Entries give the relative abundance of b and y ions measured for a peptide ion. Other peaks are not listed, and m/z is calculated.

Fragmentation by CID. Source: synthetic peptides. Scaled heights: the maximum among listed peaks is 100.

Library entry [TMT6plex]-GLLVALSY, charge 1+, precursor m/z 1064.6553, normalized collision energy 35
    400.276:11 b2
    513.360:18 b3
    612.428:35 b4
    683.465:49 b5
    796.549:61 b6
    883.581:100 b7

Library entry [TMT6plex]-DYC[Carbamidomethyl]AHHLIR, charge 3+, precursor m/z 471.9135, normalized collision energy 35
    175.119:18 y1
    201.147:2 y3^2
    269.677:31 y4^2
    288.203:13 y2
    338.206:26 y5^2
    345.197:18 b1
    373.725:8 y6^2
    401.287:51 y3
    438.697:36 b5^2
    453.740:27 y7^2
    507.227:41 b6^2
    508.260:7 b2
    535.272:38 y8^2
    538.346:100 y4
    563.769:40 b7^2
    620.311:27 b8^2
    668.291:11 b3
    675.405:15 y5
    739.328:48 b4
    746.442:4 y6
    876.387:23 b5

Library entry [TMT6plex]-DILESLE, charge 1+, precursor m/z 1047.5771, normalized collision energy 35
    345.197:25 b1
    458.281:32 b2
    571.365:49 b3
    700.408:100 b4
    787.440:95 b5
    900.524:57 b6

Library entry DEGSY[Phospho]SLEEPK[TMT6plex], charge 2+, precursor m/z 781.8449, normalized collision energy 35
    302.098:2 b3
    376.276:17 y1
    389.130:1 b4
    473.328:100 y2
    602.371:30 y3
    631.299:2 y8^2
    632.160:5 b5
    659.810:8 y9^2
    719.192:9 b6
    724.331:8 y10^2
    731.414:28 y4
    832.276:10 b7
    844.498:6 y5
    931.530:16 y6
    961.319:15 b8
    1090.361:44 b9
    1174.559:3 y7
    1187.414:5 b10

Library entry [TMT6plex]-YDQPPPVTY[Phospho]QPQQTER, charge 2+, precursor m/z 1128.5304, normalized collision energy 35
    393.234:9 b1
    405.209:3 y3
    508.260:100 b2
    533.268:5 y4
    636.319:93 b3
    733.372:19 b4
    758.379:28 y6
    762.348:2 y12^2
    810.875:6 y13^2
    830.425:5 b5
    886.438:8 y7
    927.477:1 b6
    1026.546:19 b7
    1230.515:20 y9
    1329.583:3 y10
    1370.623:4 b9
    1426.636:20 y11
    1498.682:16 b10
    1523.689:40 y12
    1620.742:94 y13
    1723.793:5 b12
    1748.800:2 y14
    1851.852:2 b13
    1863.827:3 y15

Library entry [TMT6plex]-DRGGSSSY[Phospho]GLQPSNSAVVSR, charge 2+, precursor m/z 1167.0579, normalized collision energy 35
    345.197:7 b1
    361.219:2 y3
    460.288:5 y4
    501.298:8 b2
    531.325:5 y5
    558.320:2 b3
    615.341:7 b4
    618.357:7 y6
    702.373:7 b5
    732.400:6 y7
    772.859:2 y14^2
    789.405:5 b6
    801.362:4 b13^2
    819.432:3 y8
    858.383:7 b14^2
    859.891:2 y16^2
    876.437:2 b7
    888.402:2 y17^2
    916.485:95 y9
    937.418:15 b16^2
    986.952:13 b17^2
    994.963:100 y19^2
    1036.486:5 b18^2
    1044.543:19 y10
    1080.002:12 b19^2
    1119.467:53 b8
    1157.627:9 y11
    1214.649:12 y12
    1289.573:10 b10
    1417.631:63 b11
    1457.678:3 y13
    1544.710:7 y14
    1631.742:6 y15
    1715.759:4 b14
    1718.775:4 y16
    1775.796:4 y17
    1832.818:8 y18
    1873.828:2 b16
    1972.896:7 b17
    1988.919:16 y19

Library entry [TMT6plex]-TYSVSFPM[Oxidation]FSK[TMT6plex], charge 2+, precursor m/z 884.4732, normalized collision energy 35
    331.218:13 b1
    376.276:15 y1
    427.736:2 y5^2
    463.308:16 y2
    494.281:19 b2
    581.313:40 b3
    610.376:15 y3
    680.382:59 b4
    757.412:4 y4
    767.414:60 b5
    854.464:100 y5
    914.482:67 b6
    1001.533:21 y6
    1011.535:3 b7
    1088.565:44 y7
    1158.570:5 b8
    1187.633:18 y8
    1274.665:15 y9
    1305.639:7 b9
    1392.671:5 b10
    1437.729:12 y10

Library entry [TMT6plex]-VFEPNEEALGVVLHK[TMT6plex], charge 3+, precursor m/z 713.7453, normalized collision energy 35
    257.171:13 y2^2
    313.713:8 y3^2
    329.239:5 b1
    363.247:13 y4^2
    376.276:46 y1
    412.781:4 y5^2
    441.292:11 y6^2
    476.307:6 b2
    497.834:10 y7^2
    513.335:100 y2
    533.353:9 y8^2
    597.874:3 y9^2
    605.350:36 b3
    626.419:66 y3
    662.395:4 y10^2
    702.402:8 b4
    725.487:44 y4
    767.943:20 y12^2
    816.445:10 b5
    824.556:8 y5
    832.464:2 y13^2
    881.577:28 y6
    882.480:44 b14^2
    905.999:13 y14^2
    945.488:10 b6
    994.661:7 y7
    1065.698:1 y8
    1074.531:11 b7
    1145.568:19 b8
    1258.652:8 b9
    1315.673:9 b10
    1414.742:10 b11
    1513.810:5 b12
    1626.894:6 b13

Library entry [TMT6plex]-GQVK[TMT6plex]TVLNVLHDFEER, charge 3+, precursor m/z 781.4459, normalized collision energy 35
    287.192:3 b1
    304.162:15 y2
    415.250:5 b2
    416.683:3 y6^2
    433.204:2 y3
    436.292:8 b4^2
    473.225:14 y7^2
    486.816:26 b5^2
    514.319:5 b3
    522.759:21 y8^2
    536.350:44 b6^2
    580.273:63 y4
    592.892:20 b7^2
    636.323:8 y10^2
    649.913:66 b8^2
    685.857:15 y11^2
    695.299:13 y5
    699.448:65 b9^2
    736.381:8 y12^2
    755.990:67 b10^2
    824.519:17 b11^2
    832.358:24 y6
    871.577:2 b4
    882.033:100 b12^2
    915.010:7 y13^2
    945.442:23 y7
    955.567:12 b13^2
    964.544:7 y14^2
    972.624:3 b5
    1020.088:58 b14^2
    1028.573:3 y15^2
    1044.511:10 y8
    1071.693:8 b6
    1084.609:37 b15^2
    1158.554:15 y9
    1184.777:5 b7
    1271.638:17 y10
    1298.820:3 b8
    1370.706:2 y11
    1397.888:3 b9
    1471.754:2 y12
    1510.972:5 b10

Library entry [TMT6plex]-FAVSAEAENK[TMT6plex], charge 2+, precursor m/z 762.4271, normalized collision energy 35
    376.276:17 y1
    377.239:44 b1
    448.276:75 b2
    489.259:2 y7^2
    490.319:43 y2
    547.344:63 b3
    619.361:22 y3
    634.376:34 b4
    690.398:61 y4
    705.413:22 b5
    819.441:30 y5
    834.456:50 b6
    890.478:35 y6
    905.493:24 b7
    977.510:100 y7
    1034.536:32 b8
    1076.578:42 y8
    1147.616:45 y9
    1148.578:29 b9

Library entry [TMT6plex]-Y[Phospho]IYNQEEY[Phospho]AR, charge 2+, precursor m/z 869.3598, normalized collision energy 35
    246.156:3 y2
    473.200:98 b1
    489.186:64 y3
    576.721:3 y8^2
    586.284:76 b2
    618.228:68 y4
    633.264:1 y9^2
    747.271:16 y5
    749.347:94 b3
    863.390:25 b4
    875.329:2 y6
    989.372:68 y7
    991.449:88 b5
    1120.491:100 b6
    1152.436:93 y8
    1249.534:76 b7
    1265.520:70 y9
    1492.564:23 b8
    1563.601:36 b9

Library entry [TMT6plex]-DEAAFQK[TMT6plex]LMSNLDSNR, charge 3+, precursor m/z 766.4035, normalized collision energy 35
    345.197:6 b1
    376.194:25 y3
    474.240:7 b2
    491.221:2 y4
    545.277:4 b3
    604.305:2 y5
    616.314:9 b4
    624.853:21 b7^2
    681.395:22 b8^2
    703.885:2 y10^2
    718.348:2 y6
    746.915:17 b9^2
    790.431:6 b10^2
    805.380:7 y7
    841.448:3 y12^2
    847.453:14 b11^2
    876.967:2 y13^2
    891.441:3 b6
    903.995:11 b12^2
    912.485:14 y14^2
    936.420:7 y8
    961.508:100 b13^2
    977.007:14 y15^2
    1005.024:3 b14^2
    1049.504:5 y9
    1062.046:13 b15^2